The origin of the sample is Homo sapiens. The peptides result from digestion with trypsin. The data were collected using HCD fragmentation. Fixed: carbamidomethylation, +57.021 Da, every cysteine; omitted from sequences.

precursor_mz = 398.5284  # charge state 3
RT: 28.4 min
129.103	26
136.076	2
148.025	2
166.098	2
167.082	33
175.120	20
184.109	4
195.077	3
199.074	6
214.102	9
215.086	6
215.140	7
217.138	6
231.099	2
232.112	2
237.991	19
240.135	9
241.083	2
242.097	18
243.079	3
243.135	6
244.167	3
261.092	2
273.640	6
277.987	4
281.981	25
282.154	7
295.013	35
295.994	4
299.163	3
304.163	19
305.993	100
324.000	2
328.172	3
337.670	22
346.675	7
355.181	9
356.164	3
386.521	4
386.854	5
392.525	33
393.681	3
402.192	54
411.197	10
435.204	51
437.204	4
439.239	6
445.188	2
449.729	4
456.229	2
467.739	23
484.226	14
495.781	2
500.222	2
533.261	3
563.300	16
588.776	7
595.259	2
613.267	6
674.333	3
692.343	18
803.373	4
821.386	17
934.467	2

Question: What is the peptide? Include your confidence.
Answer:
  QMIEEKMER (99%)

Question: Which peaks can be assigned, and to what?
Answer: 175.120 = y1, 215.140 = int IE-CO, 232.112 = a2, 242.097 = b2-H2O, 243.079 = b2-NH3, 243.135 = int IE, 261.092 = int ME, 273.640 = y4-NH3²⁺, 282.154 = y4²⁺, 304.163 = y2, 337.670 = y5-H2O²⁺, 346.675 = y5²⁺, 355.181 = b3-H2O, 356.164 = b3-NH3, 392.525 = prec-H2O³⁺, 402.192 = y6-H2O²⁺, 411.197 = y6²⁺, 435.204 = y3, 467.739 = y7²⁺, 484.226 = b4-H2O, 533.261 = y8²⁺, 563.300 = y4, 613.267 = b5-H2O, 674.333 = y5-H2O, 692.343 = y5, 803.373 = y6-H2O, 821.386 = y6, 934.467 = y7